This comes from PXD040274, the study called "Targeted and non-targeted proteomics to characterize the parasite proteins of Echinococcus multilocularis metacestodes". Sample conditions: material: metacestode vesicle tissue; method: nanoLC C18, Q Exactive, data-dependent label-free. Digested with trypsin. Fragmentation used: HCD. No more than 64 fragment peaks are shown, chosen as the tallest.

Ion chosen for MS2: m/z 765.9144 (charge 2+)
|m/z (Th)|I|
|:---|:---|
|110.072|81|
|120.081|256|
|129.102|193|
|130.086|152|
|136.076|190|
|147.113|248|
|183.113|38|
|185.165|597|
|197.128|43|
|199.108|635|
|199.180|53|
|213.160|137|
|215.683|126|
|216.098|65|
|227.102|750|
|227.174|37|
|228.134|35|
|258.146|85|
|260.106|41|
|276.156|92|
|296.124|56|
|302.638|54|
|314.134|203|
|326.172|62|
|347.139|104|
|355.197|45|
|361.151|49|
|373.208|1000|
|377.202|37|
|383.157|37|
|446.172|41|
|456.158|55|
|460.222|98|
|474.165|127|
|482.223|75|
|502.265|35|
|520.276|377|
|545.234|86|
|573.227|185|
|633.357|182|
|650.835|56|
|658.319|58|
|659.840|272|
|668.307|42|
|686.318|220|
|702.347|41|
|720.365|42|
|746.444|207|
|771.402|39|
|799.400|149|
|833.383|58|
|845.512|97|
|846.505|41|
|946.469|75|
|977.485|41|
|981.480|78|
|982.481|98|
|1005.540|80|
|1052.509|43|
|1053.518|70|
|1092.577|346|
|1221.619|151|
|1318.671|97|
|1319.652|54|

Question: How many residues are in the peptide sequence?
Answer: Residues: 13.

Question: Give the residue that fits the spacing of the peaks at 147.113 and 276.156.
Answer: Difference 129.043, in line with glutamate (E) (residue mass 129.043).

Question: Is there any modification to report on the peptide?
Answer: Yes, specifically carbamidomethylation on C6.

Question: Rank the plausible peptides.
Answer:
  LVPESC(cam)VILFPEK (0.99)

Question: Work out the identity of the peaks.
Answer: 120.081 [imm. F]; 129.102 [y1-18]; 130.086 [y1-17]; 147.113 [y1]; 185.165 [a2]; 197.128 [int VP]; 199.108 [int PE-28]; 199.180 [int IL-28]; 213.160 [b2]; 227.102 [int PE]; 227.174 [int IL]; 258.146 [y2-18]; 260.106 [int C(cam)V]; 276.156 [y2]; 296.124 [int PES-18]; 314.134 [int PES]; 326.172 [int VPE]; 347.139 [int SC(cam)V]; 355.197 [y3-18]; 373.208 [y3]; 460.222 [int SC(cam)VI]; 474.165 [int PESC(cam)]; 502.265 [y4-18]; 520.276 [y4]; 633.357 [y5]; 650.835 [y11-18^2]; 658.319 [a6]; 659.840 [y11^2]; 668.307 [b6-18]; 686.318 [b6]; 746.444 [y6]; 845.512 [y7]; 1005.540 [y8]; 1092.577 [y9]; 1221.619 [y10]; 1318.671 [y11]